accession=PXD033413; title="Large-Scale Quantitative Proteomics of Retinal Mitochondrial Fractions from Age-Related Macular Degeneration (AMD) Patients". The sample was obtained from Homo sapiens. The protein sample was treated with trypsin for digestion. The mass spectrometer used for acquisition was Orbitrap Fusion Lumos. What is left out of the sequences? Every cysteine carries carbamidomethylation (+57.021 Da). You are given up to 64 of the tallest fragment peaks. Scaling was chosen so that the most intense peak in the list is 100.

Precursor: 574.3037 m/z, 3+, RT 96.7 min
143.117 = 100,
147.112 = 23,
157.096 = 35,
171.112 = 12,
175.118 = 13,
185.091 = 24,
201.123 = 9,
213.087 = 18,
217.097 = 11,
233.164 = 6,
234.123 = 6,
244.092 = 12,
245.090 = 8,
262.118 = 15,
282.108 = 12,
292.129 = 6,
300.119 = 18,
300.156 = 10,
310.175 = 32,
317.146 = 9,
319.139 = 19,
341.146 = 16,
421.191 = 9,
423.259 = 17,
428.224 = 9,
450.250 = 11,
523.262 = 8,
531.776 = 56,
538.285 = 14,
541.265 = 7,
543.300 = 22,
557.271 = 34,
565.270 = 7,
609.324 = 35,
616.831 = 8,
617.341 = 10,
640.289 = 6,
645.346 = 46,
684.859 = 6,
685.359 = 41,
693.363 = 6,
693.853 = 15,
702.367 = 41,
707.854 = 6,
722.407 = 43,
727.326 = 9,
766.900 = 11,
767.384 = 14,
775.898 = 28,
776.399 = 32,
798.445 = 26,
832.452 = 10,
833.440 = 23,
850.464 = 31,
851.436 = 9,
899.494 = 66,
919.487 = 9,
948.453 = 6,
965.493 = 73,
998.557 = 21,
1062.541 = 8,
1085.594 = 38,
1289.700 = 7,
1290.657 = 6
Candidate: GIFNGFSVTLKED(-h2o)GVR (favoured, 80%) / something else (outside chance, 20%)
Precursor neutral mass: 1719.889 Da
Fragment annotation: y1 175.12, y4 428.22, y5 557.27, y6 685.36, y7 798.45, y8 899.49, y8(2+) 450.25, y9 998.56, y10 1085.59, y10(2+) 543.30, y11(2+) 616.83, y12 1289.70, y12(2+) 645.35, y13(2+) 702.37, y14(2+) 775.90, y15(2+) 832.45, b2 171.11, y13-18(2+) 693.36, y13-17(2+) 693.85, y14-18(2+) 766.90, y14-17(2+) 767.38, a2 143.12, internal GV 157.10, internal VT 201.12, internal FN-28 234.12, internal FN 262.12, internal GFS 292.13, internal FNG 319.14, y14(2+) isotope 776.40